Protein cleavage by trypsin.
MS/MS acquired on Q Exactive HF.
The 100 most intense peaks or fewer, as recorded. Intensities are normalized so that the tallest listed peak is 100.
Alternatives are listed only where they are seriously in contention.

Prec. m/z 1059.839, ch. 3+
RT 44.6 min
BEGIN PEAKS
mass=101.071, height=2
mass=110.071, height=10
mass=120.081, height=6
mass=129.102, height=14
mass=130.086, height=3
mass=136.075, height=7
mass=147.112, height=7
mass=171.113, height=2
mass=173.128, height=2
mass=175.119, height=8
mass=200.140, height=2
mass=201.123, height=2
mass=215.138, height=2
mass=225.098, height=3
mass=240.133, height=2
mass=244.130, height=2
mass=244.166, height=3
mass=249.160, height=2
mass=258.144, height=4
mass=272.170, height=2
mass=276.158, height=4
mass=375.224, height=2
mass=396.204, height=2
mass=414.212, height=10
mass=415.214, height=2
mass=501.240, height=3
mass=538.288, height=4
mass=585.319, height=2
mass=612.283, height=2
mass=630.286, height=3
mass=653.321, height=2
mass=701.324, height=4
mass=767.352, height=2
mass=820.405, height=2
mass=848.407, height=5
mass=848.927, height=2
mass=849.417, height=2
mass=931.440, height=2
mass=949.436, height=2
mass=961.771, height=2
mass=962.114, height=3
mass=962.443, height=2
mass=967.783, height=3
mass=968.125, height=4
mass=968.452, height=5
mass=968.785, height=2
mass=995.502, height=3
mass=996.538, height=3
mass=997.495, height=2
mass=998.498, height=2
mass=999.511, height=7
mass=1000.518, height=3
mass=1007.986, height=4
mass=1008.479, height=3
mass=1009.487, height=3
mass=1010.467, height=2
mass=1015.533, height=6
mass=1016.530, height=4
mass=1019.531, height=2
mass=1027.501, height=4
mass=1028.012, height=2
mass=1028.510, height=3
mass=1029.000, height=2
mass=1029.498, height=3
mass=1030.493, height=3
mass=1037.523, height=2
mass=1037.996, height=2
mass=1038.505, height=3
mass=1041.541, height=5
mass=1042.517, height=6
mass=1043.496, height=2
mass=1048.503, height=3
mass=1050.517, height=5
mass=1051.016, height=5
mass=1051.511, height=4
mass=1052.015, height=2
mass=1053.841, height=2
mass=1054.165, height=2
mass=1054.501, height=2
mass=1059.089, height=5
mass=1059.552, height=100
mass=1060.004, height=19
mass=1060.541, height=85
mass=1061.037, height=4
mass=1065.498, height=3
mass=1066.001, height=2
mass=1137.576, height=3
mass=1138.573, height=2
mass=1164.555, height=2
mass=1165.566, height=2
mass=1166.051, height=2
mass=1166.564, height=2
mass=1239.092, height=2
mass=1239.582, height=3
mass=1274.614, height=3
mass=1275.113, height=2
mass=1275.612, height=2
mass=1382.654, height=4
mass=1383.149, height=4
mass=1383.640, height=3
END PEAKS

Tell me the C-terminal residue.
Residue: lysine (K).

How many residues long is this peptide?
27 residues long.

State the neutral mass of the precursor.
The neutral mass is 3176.495 Da, from (m/z − 1.00728) × 3.

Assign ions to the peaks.
imm H = 110.071; imm F = 120.081; y(1)-H2O = 129.102; y(1)-NH3 = 130.086; imm Y = 136.075; y(1) = 147.112; int. TV-CO = 173.128; int. AK = 200.140; int. TV = 201.123; int. HS = 225.098; a(2) = 249.160; y(2)-H2O = 258.144; y(2) = 276.158; y(3) = 375.224; b(3)-H2O = 396.204; b(3) = 414.212; b(3) M+1 = 415.214; b(4) = 501.240; y(4) = 538.288; b(5)-H2O = 612.283; b(5) = 630.286; y(5) = 653.321; b(6) = 701.324; y(6) = 767.352; a(7) = 820.405; b(7) = 848.407; b(7) M+1 = 849.417; b(8)-H2O = 931.440; b(8) = 949.436; y(25)^3 = 967.783; y(25)^3 M+1 = 968.125; y(25)^3 M+2 = 968.452; y(25)^3 M+3 = 968.785; y(17)^2 = 1007.986; y(17)^2 M+1 = 1008.479; y(8) = 1009.487; b(9) = 1048.503; y(18)^2 = 1065.498; y(18)^2 M+1 = 1066.001; y(9) = 1137.576; y(9) M+1 = 1138.573; y(20)^2 = 1165.566; y(21)^2 = 1239.092; y(22)^2 = 1274.614; y(22)^2 M+1 = 1275.113; y(22)^2 M+2 = 1275.612; y(24)^2 = 1382.654; y(24)^2 M+1 = 1383.149; y(24)^2 M+2 = 1383.640

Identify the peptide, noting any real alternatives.
LYHSEAFTVN(+0.98)FGDTEEAKKQ(+0.98)INDYVEK (prob. 0.98)